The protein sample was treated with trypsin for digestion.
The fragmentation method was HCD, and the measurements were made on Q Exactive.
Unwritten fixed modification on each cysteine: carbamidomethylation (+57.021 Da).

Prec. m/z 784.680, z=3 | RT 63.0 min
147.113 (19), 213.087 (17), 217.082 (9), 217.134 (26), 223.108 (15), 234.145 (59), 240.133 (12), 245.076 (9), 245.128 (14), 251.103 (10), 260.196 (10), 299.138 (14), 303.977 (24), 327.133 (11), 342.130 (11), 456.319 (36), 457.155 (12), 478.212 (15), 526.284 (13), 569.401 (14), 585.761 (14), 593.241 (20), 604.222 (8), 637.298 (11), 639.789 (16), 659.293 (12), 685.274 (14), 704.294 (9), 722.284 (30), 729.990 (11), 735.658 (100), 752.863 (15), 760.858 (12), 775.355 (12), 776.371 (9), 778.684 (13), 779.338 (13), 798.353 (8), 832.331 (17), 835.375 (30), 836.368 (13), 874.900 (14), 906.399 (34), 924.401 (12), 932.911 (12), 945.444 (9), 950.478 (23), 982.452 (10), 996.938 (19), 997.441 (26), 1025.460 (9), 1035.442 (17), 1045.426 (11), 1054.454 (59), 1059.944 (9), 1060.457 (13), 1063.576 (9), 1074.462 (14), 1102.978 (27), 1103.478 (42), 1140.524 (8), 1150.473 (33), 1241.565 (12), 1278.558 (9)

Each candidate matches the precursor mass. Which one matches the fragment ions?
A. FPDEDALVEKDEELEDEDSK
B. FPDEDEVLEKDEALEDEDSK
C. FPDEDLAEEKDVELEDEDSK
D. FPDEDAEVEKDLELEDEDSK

B: FPDEDEVLEKDEALEDEDSK.

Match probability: 99%
Labelled peaks: 147.11 (y1); 234.15 (y2); 478.21 (y4); 593.24 (y5); 722.28 (y6); 835.38 (y7); 906.40 (y8); 1035.44 (y9); 1150.47 (y10); 1278.56 (y11); 639.79 (y11^2); 760.86 (y13^2); 874.90 (y15^2); 996.94 (y17^2); 1054.45 (y18^2); 1102.98 (y19^2); 735.66 (y19^3); 245.13 (b2); 604.22 (b5); 832.33 (b7); 1074.46 (b9); 659.29 (b11^2); 1059.94 (b18^2); 217.13 (a2); 778.68 (p-18^3); 213.09 (int(PD)); 217.08 (int(DE-28)); 245.08 (int(DE)); 342.13 (int(PDE)); 457.16 (int(PDED)); 997.44 (y17^2 M+1); 1103.48 (y19^2 M+1)